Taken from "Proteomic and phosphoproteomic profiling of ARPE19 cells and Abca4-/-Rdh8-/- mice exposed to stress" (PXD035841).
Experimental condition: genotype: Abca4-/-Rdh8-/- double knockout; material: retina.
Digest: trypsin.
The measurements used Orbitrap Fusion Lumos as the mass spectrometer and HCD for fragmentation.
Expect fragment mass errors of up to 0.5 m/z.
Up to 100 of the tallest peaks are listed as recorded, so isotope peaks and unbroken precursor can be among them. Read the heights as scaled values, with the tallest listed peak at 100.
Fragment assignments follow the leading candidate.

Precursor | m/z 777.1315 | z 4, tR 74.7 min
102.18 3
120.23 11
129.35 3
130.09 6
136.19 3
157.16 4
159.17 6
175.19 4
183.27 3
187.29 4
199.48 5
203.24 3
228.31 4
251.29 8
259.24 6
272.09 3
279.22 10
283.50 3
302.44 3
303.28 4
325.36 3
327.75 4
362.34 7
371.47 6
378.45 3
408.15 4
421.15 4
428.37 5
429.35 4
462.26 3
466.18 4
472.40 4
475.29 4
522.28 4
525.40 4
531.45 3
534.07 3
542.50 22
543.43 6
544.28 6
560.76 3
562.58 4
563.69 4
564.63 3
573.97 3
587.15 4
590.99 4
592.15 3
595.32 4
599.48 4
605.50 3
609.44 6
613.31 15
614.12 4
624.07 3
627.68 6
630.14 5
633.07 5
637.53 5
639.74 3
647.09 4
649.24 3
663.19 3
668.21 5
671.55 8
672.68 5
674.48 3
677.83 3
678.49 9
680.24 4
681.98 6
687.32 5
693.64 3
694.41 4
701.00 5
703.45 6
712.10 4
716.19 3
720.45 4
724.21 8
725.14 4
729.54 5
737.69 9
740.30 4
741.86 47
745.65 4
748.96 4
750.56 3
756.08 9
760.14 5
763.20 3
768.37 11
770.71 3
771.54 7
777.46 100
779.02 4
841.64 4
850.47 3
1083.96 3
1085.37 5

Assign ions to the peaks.
542.50	y5
613.31	y6
741.86	y7
371.47	y7^2
421.15	y8^2
599.48	y11^2
279.22	b2
408.15	b3
668.21	b5
573.97	b9^2
428.37	y4-NH3
251.29	a2
120.23	immonium F
136.19	immonium Y
543.43	y5+i
614.12	y6+i

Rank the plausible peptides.
FMEYPHFPPLSTFGGAEEEVVQAPQGIK, 99%

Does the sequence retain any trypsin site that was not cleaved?
None were missed.